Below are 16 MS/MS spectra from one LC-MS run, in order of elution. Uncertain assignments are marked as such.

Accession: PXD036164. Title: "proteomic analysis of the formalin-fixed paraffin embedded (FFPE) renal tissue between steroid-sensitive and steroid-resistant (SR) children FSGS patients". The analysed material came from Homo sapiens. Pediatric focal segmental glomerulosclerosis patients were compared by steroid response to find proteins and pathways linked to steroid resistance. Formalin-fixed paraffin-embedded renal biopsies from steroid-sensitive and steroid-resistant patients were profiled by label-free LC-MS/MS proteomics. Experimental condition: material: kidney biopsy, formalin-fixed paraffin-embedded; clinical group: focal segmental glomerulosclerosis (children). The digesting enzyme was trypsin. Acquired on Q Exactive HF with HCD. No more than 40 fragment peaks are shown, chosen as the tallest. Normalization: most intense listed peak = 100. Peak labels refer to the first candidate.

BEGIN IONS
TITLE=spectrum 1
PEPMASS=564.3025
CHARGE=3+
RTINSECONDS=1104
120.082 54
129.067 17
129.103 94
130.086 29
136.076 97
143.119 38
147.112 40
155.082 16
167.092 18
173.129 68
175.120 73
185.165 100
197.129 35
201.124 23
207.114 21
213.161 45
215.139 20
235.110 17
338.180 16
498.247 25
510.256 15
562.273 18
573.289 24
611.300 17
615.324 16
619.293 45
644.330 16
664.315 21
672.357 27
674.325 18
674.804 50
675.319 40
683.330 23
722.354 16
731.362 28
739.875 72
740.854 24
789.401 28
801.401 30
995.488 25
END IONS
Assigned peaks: y1 +R (175.12); y4 +FNH (573.29); y5 +V (672.36); y6 +E (801.40); y7 +H(+57.02) (995.49); y7^2 (498.25); y9^2 +GA (562.27); y10^2 +N (619.29); y11^2 +Q (683.33); y12^2 +L (739.88); y13^2 +V (789.40); b2 +IV (213.16); y11-18^2 (674.33); y11-17^2 (674.80); y12-17^2 (731.36); a2 (185.17); int(GA) (129.07); F immonium (120.08)
First choice: IVLQNGAH(+57.02)EVFNHR
Estimated confidence: 0.90
Other candidates: none
Elemental formula: C74H115N25O21 | Error: +9.3 ppm | Intensity explained: 50% | Residues the ladder does not order: G6-A7, F11-H13

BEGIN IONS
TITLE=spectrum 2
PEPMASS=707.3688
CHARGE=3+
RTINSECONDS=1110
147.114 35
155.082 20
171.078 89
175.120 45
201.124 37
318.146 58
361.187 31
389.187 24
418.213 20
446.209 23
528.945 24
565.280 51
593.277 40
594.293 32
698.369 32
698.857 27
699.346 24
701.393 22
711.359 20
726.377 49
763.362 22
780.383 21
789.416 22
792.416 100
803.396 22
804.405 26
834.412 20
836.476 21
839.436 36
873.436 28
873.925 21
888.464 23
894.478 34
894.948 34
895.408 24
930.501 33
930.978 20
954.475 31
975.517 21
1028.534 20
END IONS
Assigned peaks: y1 +K (147.11); y6 (726.38); y15^2 (839.44); b16^2 (873.93); a2 (201.12)
First choice: EVVDTTGLNQSHLSQHLNK
Estimated confidence: 0.15
Other candidates: (+27.99)-RPLRPQVVTDDDGQAPEAK, 0.10; RPLRPQVVTDDDGQAPEAK(+27.99), 0.05

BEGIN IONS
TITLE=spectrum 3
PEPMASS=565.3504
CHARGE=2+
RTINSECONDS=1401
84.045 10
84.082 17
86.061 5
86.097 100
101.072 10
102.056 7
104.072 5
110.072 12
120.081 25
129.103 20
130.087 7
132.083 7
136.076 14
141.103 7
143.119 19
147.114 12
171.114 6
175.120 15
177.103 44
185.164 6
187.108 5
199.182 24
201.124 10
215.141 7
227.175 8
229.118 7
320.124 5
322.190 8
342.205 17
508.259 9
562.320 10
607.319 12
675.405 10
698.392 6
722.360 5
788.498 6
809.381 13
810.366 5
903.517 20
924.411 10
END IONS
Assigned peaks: y1 +K (147.11); y5 (562.32); y6 +I (675.41); y7 +L (788.50); y8 +D (903.52); b2 +IL (227.18); b3 +D (342.21); y1-18 (129.10); y1-17 (130.09); a2 (199.18); E-18 immonium (84.05); K-17 immonium (84.08); L/I immonium (86.10); E immonium (102.06)
First choice: ILDLIESGK(+14.02)K
Estimated confidence: 0.60
Other candidates: ILDLIE(+14.02)SGKK, 0.25
The fragments leave the site open.

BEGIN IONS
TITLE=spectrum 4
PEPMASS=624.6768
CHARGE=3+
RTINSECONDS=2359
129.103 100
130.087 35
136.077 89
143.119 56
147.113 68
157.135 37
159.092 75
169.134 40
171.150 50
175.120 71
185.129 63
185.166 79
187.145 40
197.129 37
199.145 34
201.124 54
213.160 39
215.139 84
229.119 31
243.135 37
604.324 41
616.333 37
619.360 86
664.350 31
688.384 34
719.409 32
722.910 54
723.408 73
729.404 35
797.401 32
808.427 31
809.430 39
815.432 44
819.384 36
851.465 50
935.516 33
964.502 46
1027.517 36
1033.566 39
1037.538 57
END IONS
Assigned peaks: y1 +K (147.11); y6 (604.32); y13^2 (729.40); y15^2 +GD (815.43); b2 +LE (243.14); b9 (1027.52); y1-18 (129.10); y1-17 (130.09); y4-17^2 (201.12); y12-17^2 (664.35); a2 (215.14)
First choice: LEGDLK(+14.02)DLELQADSAIK
Estimated confidence: 0.20
Other candidates: LEGDLKDLE(+14.02)LQADSAIK, 0.10; LEGDLKD(+14.02)LELQADSAIK, 0.05
The fragments leave the site open.

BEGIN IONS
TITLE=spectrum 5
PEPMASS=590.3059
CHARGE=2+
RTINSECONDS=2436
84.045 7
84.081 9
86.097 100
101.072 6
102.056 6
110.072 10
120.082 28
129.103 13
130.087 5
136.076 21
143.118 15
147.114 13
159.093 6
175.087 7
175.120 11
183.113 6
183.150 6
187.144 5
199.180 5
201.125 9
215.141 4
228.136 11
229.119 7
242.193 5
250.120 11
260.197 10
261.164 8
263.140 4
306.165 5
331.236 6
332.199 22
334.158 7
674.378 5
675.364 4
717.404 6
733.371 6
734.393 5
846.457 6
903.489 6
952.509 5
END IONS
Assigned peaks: y1 +K (147.11); y1-18 (129.10); y1-17 (130.09); K-17 immonium (84.08); L/I immonium (86.10); Y immonium (136.08)
First choice: (+27.99)-SGDLYVLAADK
Estimated confidence: 0.25
Other candidates: FWIAANSWGK, 0.15
Different peptides fit this precursor.

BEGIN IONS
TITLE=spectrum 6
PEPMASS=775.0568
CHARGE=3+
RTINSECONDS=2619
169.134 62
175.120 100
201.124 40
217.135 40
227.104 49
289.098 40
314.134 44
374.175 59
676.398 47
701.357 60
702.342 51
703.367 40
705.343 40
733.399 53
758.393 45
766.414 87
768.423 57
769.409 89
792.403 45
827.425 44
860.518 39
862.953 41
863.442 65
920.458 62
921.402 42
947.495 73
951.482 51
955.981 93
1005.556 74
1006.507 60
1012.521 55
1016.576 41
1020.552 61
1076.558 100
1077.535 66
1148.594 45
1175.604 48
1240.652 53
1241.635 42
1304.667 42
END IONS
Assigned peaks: y1 +R (175.12); y10 (1240.65); y14^2 (827.43); y15^2 +A (862.95); y16^2 +D (920.46); y17^2 +A (955.98); b3 +(+27.99)-TSP (314.13); b19^2 (1006.51)
First choice: (+27.99)-TSPVADAAGWVDVDKETLQHR
Estimated confidence: 0.20
Other candidates: T(+27.99)SPVADAAGWVDVDKETLQHR, 0.05
The fragments leave the site open.

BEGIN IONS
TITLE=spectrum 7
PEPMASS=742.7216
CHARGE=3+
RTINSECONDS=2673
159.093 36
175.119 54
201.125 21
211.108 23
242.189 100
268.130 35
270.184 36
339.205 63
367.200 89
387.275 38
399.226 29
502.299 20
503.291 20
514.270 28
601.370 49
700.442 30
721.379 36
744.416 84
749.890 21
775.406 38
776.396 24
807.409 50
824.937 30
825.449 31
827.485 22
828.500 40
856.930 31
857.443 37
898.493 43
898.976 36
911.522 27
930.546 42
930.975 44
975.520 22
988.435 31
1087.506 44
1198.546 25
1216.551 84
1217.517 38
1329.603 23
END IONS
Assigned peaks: y1 +R (175.12); y3 +LV (387.28); y4 +D (502.30); y5 +V (601.37); y6 +V (700.44); y7 +Q (828.50); y8 +M(+15.99) (975.52); y12^2 (749.89); y13^2 +D (807.41); y14^2 +V (856.93); b2 +IN(-17.03) (211.11); b3 +G (268.13); b4 +V (367.20); b5 +F (514.27); y13-64^2 (775.41); y14-64^2 (824.94); a4 (339.21); precursor-64^3 (721.38)
First choice: IN(-17.03)GVFVDKEEHM(+15.99)QVVDLVR
Estimated confidence: 0.70
Other candidates: none

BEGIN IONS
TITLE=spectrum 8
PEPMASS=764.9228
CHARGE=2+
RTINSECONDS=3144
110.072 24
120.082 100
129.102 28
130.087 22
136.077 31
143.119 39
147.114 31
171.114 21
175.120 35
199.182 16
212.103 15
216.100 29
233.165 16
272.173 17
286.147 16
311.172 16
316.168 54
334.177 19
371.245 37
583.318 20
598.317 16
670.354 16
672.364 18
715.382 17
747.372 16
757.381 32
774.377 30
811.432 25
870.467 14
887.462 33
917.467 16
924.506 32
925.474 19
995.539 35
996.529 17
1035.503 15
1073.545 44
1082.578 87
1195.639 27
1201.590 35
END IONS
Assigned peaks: y1 +K (147.11); y6 (811.43); y7 +L (924.51); y8 +A (995.54); y9 +S (1082.58); y10 +L (1195.64); y12^2 +SF (715.38); b3 +VSF (334.18); y1-18 (129.10); y1-17 (130.09); b3-18 (316.17); F immonium (120.08); Y immonium (136.08)
First choice: VSFLSALEEYTK(+14.02)K
Estimated confidence: 0.50
Other candidates: VSFLSALE(+14.02)EYTKK, 0.20; VSFLSALEE(+14.02)YTKK, 0.20
The fragments leave the site open.

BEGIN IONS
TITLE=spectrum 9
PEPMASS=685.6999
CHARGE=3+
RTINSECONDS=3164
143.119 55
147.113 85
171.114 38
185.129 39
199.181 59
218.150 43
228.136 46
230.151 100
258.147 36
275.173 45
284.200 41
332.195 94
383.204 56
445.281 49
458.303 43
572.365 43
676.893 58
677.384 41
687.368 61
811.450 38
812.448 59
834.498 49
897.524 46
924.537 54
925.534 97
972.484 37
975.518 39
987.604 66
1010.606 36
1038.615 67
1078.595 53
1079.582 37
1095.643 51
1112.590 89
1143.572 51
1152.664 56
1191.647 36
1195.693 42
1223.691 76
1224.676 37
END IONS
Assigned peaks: y1 +K (147.11); y7 (834.50); y9 +DE (1078.60); y10 +L (1191.65); b2 +LG (171.11); b3 +G (228.14); a2 (143.12)
First choice: LGGSLADSYLDEGFLLDK(+14.02)K
Estimated confidence: 0.25
Other candidates: LGGSLADSYLDEGFLLD(+14.02)KK, 0.05
The fragments leave the site open.

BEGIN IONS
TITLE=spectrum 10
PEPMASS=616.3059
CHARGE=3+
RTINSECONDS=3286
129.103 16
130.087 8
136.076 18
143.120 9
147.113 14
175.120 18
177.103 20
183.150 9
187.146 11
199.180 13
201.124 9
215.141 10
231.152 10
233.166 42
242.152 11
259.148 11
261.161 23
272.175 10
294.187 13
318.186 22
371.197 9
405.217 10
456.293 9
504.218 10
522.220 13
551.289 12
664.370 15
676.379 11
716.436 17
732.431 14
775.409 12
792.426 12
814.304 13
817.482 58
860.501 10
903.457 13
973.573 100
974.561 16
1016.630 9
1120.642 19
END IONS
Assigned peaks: y1 +K (147.11); y2 +F (294.19); y4 +EQ (551.29); y5 +L (664.37); y6 +Q (792.43); b4 (522.22); y1-18 (129.10); y1-17 (130.09); y3-17 (405.22); y6-17 (775.41); y7-17 (903.46); b4-18 (504.22); a1 (177.10); Y immonium (136.08)
First choice: (+57.02)-FSTEYELQQLEQFK
Estimated confidence: 0.35
Other candidates: none

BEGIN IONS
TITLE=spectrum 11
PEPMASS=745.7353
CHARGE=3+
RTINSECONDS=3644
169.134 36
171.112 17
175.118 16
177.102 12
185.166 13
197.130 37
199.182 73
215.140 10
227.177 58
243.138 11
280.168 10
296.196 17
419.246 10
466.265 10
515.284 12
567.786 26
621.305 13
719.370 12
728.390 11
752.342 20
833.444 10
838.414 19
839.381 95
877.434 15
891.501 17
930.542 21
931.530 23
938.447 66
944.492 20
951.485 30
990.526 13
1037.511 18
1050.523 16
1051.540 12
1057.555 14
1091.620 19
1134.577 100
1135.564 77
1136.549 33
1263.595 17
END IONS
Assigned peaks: no ion series assigned
First choice: unassigned

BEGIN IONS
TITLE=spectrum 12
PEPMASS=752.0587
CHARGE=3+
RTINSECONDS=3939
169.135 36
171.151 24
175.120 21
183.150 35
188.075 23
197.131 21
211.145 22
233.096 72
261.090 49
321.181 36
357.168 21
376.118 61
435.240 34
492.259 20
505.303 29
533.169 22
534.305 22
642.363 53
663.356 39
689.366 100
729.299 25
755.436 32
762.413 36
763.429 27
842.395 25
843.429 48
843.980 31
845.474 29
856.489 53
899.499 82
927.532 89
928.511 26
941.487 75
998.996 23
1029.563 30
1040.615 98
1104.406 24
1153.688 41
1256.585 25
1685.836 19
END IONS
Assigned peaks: no ion series assigned
First choice: no confident match

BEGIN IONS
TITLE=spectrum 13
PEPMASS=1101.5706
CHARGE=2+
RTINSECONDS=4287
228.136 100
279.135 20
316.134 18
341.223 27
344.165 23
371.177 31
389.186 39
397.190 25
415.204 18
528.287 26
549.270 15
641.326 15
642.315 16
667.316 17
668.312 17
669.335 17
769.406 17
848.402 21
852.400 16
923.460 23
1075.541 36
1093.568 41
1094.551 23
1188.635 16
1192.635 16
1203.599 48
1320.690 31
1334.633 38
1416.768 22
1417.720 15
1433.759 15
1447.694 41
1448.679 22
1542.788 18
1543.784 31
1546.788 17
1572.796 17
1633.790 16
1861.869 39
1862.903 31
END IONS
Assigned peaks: y8 (848.40); y10 +NI (1075.54); y12 +GA (1203.60); y13 +M (1334.63); y14 +L (1447.69); y15 +V (1546.79); y16 +S (1633.79); y18 +PM (1861.87); b2 +(+57.02)-LG (228.14); b3 +I (341.22); int(PMS) (316.13); int(PMSV) (415.20); int(PMSVL) (528.29)
First choice: (+57.02)-LGIPMSVLMGANIASEVADEK
Estimated confidence: 0.35
Other candidates: none

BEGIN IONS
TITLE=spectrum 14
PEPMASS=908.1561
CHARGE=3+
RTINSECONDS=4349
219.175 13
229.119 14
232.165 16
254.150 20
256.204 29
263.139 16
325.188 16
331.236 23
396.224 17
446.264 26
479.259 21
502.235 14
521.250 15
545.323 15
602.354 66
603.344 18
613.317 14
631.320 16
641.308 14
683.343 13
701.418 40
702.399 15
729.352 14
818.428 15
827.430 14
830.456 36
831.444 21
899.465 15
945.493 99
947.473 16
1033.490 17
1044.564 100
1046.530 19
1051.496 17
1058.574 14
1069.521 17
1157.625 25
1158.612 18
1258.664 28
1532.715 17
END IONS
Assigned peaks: no ion series assigned
First choice: no confident match

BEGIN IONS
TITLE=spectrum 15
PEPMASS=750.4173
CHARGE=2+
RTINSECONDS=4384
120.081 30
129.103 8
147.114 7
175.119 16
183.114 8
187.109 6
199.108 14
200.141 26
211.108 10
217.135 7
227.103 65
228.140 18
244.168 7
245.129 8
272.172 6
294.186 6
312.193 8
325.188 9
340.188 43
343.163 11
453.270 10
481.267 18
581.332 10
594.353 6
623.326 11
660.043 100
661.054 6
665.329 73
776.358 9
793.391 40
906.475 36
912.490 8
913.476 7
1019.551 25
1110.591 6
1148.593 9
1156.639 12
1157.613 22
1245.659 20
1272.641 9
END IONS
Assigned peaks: y1 +R (175.12); y5 (665.33); y6 +Q (793.39); y7 +L (906.48); y8 +L (1019.55); y9 +E (1148.59); y10 +P (1245.66); y10^2 (623.33); b4 (481.27); b5 +L (594.35); y6-17 (776.36); a4 (453.27); int(LPE) (340.19); int(PELLQ) (581.33)
First choice: (+27.99)-LLPELLQPYTER
Estimated confidence: 0.90
Other candidates: none
Elemental formula: C69H110N16O21 | Error: +11.3 ppm | Intensity explained: 43% | Residues the ladder does not order: L1-L2, P8-E11

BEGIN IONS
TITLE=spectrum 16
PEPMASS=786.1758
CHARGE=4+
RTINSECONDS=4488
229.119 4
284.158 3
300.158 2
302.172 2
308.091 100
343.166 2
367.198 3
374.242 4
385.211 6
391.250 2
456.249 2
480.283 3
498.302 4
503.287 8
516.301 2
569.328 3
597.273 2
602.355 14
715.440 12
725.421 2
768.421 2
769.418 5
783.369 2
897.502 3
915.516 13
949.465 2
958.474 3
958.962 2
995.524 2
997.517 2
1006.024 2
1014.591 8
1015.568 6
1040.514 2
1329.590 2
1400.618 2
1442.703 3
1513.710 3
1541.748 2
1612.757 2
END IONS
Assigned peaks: y3 +NLK (374.24); y4 +E (503.29); y5 +V (602.36); y6 +I (715.44); y8 +EA (915.52); y9 +V (1014.59); b3 +TLS (302.17); b5 +TI (516.30); b19^2 (958.47); y8-18 (897.50); b4-18 (385.21); b6-18 (569.33); b19-18^2 (949.47); int(VEA) (300.16); int(VEN) (343.17); int(IVEN) (456.25)
First choice: TLSTIATSTDAASVVH(+57.02)STDLVVEAIVENLK
Estimated confidence: 0.30
Other candidates: none